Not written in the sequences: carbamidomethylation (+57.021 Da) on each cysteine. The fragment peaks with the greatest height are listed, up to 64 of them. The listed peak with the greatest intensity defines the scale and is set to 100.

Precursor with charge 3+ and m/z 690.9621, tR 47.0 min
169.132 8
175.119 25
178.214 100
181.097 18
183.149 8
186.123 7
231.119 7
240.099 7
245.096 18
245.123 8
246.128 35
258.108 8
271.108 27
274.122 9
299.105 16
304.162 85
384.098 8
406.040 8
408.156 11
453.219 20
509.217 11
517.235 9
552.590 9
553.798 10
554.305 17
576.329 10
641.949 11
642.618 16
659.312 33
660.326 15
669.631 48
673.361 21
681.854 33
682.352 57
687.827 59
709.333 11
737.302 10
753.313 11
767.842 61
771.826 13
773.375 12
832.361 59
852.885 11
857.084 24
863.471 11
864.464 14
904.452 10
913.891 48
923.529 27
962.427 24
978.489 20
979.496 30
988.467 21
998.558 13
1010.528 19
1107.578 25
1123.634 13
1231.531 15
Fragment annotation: 175.119 y1, 181.097 b2-CH4SO, 245.096 b2, 304.162 y2, 408.156 b3, 453.219 y7^2, 641.949 y16^3, 659.312 y11^2, 669.631 prec-CH4SO^3, 687.827 y12^2, 767.842 y13^2, 832.361 y14^2, 913.891 y15^2, 962.427 y16^2
Sequence: M[+15.9949]PYECGPSLDVCARDER
Confidence in the match: 99%
Other possibilities: n/a
Modified residues: oxidation on M1
Formula: C83H131N25O31S3
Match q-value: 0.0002
Neutral mass: 2069.864 Da

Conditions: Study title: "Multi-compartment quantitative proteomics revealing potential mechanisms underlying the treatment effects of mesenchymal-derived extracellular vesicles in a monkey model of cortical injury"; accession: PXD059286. The sample under study is from Macaca mulatta. Conditions of this sample: material: depleted plasma; health: cortical injury of primary motor cortex; time: 14 days after injury (before second infusion). Digestion enzyme: trypsin. Peptides were fragmented with HCD and the spectra were recorded on Orbitrap Fusion Lumos.